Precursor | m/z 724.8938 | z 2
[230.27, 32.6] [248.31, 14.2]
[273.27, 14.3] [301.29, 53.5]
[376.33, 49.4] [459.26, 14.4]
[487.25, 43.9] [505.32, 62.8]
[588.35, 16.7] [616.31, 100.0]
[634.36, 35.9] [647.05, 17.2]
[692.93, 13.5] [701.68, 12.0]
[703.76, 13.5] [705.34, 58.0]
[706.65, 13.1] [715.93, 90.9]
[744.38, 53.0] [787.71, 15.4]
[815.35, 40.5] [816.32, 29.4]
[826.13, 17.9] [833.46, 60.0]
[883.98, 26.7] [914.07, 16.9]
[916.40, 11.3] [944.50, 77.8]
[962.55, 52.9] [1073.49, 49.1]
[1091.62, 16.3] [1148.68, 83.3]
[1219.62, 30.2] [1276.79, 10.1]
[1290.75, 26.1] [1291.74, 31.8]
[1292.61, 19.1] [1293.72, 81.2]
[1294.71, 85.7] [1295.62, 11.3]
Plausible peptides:
  (+229.16)-AWEQAEEK(+229.16) 0.99
Mods: a TMT 6/10/11-plex tag on the N-terminus and a TMT 6/10/11-plex tag on K8 | Chemical formula: C59[13C]8H103N13[15N]2O20 | Calculated mass: 1447.7713 Da | Precursor error: +1.2 ppm | Intensity explained: 64% | Bond coverage: 7 of 7 | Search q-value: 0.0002 | Species: Paratrimastix pyriformis | Measured neutral mass: 1447.773 Da | Residues whose order the peaks leave open: none
Peak assignments:
[230.27, 32.6][?] [248.31, 14.2][?]
[273.27, 14.3][a1] [301.29, 53.5][b1]
[376.33, 49.4][y1] [459.26, 14.4][a2]
[487.25, 43.9][b2] [505.32, 62.8][y2]
[588.35, 16.7][a3] [616.31, 100.0][b3]
[634.36, 35.9][y3] [647.05, 17.2][?]
[692.93, 13.5][?] [701.68, 12.0][?]
[703.76, 13.5][?] [705.34, 58.0][y4]
[706.65, 13.1][?] [715.93, 90.9][precursor-H2O 2+]
[744.38, 53.0][b4] [787.71, 15.4][?]
[815.35, 40.5][b5] [816.32, 29.4][?]
[826.13, 17.9][?] [833.46, 60.0][y5]
[883.98, 26.7][?] [914.07, 16.9][?]
[916.40, 11.3][?] [944.50, 77.8][b6]
[962.55, 52.9][y6] [1073.49, 49.1][b7]
[1091.62, 16.3][?] [1148.68, 83.3][y7]
[1219.62, 30.2][?] [1276.79, 10.1][?]
[1290.75, 26.1][?] [1291.74, 31.8][?]
[1292.61, 19.1][?] [1293.72, 81.2][?]
[1294.71, 85.7][?] [1295.62, 11.3][?]

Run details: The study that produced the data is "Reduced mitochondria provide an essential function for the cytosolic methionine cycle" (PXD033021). Sampled organism(s): Paratrimastix pyriformis. Sample conditions: material: cells; tmt channels: differential centrifugation subcellular fractions (LOPIT). Cleavage enzyme: trypsin. Fragmentation was carried out by CID, with Orbitrap Fusion as the instrument. MS2 resolution: low (0.5 m/z tolerance).